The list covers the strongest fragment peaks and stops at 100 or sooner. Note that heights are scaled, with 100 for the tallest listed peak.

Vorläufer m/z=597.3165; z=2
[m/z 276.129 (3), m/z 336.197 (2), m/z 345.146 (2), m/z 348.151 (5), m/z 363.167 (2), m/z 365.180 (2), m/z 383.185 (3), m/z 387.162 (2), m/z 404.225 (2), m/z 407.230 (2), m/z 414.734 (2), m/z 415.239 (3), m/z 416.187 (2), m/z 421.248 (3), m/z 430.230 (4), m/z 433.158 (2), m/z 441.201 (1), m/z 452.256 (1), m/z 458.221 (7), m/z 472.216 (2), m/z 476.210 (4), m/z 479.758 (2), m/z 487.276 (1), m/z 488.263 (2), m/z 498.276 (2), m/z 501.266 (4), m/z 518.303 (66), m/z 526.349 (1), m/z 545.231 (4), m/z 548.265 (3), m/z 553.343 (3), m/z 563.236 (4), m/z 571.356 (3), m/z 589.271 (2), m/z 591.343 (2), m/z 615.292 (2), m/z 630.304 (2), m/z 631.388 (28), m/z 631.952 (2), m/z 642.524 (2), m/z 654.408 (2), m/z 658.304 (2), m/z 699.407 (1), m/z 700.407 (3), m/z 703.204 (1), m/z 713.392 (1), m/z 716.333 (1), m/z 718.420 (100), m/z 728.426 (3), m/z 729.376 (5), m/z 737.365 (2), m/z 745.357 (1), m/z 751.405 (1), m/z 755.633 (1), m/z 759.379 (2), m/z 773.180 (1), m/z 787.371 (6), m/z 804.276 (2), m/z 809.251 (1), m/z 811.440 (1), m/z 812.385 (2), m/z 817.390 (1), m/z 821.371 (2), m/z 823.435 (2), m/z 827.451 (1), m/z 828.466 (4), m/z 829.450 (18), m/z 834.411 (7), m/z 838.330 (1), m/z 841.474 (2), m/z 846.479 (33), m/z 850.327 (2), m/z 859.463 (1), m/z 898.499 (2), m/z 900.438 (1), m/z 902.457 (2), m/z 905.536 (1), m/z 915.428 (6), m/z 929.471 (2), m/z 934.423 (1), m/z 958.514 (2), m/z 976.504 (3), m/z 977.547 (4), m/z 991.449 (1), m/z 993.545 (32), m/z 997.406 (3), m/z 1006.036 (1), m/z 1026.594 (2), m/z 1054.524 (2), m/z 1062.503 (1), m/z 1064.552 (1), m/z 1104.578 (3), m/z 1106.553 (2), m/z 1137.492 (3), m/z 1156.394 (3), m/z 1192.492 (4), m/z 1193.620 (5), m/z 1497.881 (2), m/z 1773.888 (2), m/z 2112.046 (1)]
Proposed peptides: {"AEFQSIPRVF": "99%"}
Modifications: none; Formula: C56H84N14O15; Calculated monoisotopic mass: 1192.6241 Da; Intensity explained: 66%; Bond coverage: 7 of 9; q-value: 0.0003; From protein: Receptor-type tyrosine-protein phosphatase C (PTPRC, P08575); Residues: 655-664; Taxon: Homo sapiens
Annotated peaks: {"y6": 718.420, "y4": 518.303, "y7": 846.479, "y8": 993.545, "y5": 631.388, "y7-NH3": 829.450, "precursor": 1193.620, "b3": 348.151, "b4": 476.210, "y7-H2O": 828.466, "b5": 563.236, "b5-H2O": 545.231, "y8-NH3": 976.504, "y9-H2O": 1104.578, "y6-H2O": 700.407, "y3": 421.248, "int FQ": 276.129, "int FQS": 363.167, "y8-H2O++": 488.263, "b6-H2O": 658.304, "y7-H2O++": 414.734, "y3-NH3": 404.225, "b8": 929.471}

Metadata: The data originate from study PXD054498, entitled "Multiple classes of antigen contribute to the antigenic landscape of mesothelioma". Sampled organism(s): Homo sapiens. Digestion protocol: none (no protease). What were the spectra measured on? Bruker Daltonics timsTOF series.